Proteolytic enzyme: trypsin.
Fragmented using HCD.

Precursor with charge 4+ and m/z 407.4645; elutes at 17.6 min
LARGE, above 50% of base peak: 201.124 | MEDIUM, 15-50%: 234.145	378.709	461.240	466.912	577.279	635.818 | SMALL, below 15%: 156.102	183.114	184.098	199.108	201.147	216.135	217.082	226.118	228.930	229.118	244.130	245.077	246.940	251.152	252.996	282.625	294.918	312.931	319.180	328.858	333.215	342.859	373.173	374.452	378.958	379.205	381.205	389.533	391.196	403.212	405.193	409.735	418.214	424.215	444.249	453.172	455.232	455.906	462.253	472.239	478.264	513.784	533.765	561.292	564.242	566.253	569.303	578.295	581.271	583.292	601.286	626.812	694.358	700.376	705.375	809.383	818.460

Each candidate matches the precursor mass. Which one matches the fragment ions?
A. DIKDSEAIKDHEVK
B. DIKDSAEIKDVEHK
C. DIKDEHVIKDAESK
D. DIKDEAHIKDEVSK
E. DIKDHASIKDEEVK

Option D.

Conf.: 0.99
Fragment ions:
a2	201.124
y2-H2O	216.135
int. DE-CO	217.082
b2	229.118
y2	234.145
int. KD	244.130
int. DE	245.077
int. HI	251.152
y8+++	319.180
y3	333.215
y9+++	342.859
int. KDE	373.173
y13++++	378.709
y13++++ 13C	378.958
precursor-NH3++++	403.212
b7++	405.193
y7++	409.735
y11+++	424.215
y4-H2O	444.249
int. DEAH	453.172
y4	462.253
y12+++	466.912
b4	472.239
y8++	478.264
y9++	513.784
y10-H2O++	569.303
y5	577.279
y10++	578.295
b10++	583.292
b5	601.286
y11-H2O++	626.812
y11++	635.818
y6	705.375
b7	809.383
y7	818.460